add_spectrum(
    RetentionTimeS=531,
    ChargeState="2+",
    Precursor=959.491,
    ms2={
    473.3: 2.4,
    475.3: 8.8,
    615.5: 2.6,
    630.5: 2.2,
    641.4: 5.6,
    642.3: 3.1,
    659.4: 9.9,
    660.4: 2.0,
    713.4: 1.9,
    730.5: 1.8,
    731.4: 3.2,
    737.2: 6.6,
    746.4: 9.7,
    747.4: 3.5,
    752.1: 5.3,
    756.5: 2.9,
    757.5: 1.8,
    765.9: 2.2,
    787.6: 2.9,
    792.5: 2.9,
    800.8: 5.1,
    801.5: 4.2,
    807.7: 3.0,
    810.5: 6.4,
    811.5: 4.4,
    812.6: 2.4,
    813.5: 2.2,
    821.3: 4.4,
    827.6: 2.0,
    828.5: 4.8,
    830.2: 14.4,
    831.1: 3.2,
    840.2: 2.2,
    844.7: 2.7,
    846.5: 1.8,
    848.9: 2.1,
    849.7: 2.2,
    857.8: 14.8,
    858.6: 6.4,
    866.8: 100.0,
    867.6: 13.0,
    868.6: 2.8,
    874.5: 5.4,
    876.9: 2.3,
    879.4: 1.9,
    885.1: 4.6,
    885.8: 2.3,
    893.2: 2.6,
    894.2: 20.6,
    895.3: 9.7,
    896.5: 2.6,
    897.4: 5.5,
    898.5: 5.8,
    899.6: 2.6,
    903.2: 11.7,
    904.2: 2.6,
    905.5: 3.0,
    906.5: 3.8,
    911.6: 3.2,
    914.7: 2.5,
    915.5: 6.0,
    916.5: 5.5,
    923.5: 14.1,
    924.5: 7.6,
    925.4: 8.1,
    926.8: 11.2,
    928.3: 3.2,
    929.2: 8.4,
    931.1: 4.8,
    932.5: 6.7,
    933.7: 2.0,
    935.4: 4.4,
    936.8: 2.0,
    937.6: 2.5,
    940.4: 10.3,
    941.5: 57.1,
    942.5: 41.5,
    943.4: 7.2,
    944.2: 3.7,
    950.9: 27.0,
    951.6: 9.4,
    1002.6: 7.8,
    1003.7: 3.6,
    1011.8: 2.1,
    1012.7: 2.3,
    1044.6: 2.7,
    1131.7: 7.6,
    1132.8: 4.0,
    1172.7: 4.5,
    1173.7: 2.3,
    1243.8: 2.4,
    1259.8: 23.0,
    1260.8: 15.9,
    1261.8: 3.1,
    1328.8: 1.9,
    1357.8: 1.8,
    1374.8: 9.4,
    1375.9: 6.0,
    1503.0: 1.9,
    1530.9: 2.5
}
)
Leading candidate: ADTQKDKEQKRMAQQL, confident
Mods: none
Elemental formula: C78H136N26O28S
Intensity explained: 41%
Bond coverage: 11 of 15
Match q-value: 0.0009
Protein: CUGBP Elav-like family member 1 (CELF1, Q92879)
Position in protein: 186-201
Taxon: Homo sapiens
Residues the ladder does not order: A1-D2, T3-K5, M12-A13
Identified fragments: 630.5 y(10)^2+; 641.4 b(6)-H2O; 659.4 b(6); 660.4 b(6) iso1; 746.4 y(6); 747.4 y(6) iso1; 787.6 b(7); 830.2 b(14)^2+; 866.8 y(14)^2+; 874.5 y(7); 894.2 b(15)^2+; 898.5 b(8)-H2O; 950.9 parent-H2O^2+; 1002.6 y(8); 1003.7 y(8) iso1; 1044.6 b(9); 1131.7 y(9); 1132.8 y(9) iso1; 1172.7 b(10); 1173.7 b(10) iso1; 1259.8 y(10); 1260.8 y(10) iso1; 1328.8 b(11); 1374.8 y(11); 1375.9 y(11) iso1; 1530.9 b(13)

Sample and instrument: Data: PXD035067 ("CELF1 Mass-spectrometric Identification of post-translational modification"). The origin of the sample is Homo sapiens. Conditions of this sample: strain: MCF-10A; material: cells, GFP-CELF1 immunoprecipitate gel band; genotype: overexpression of GFP-tagged wild-type CELF1; extract: chymotrypsin digest. Peptides were generated by digestion with chymotrypsin. Instrument = Orbitrap Fusion Lumos; fragmentation = CID. Fragment tolerance: 0.5 m/z.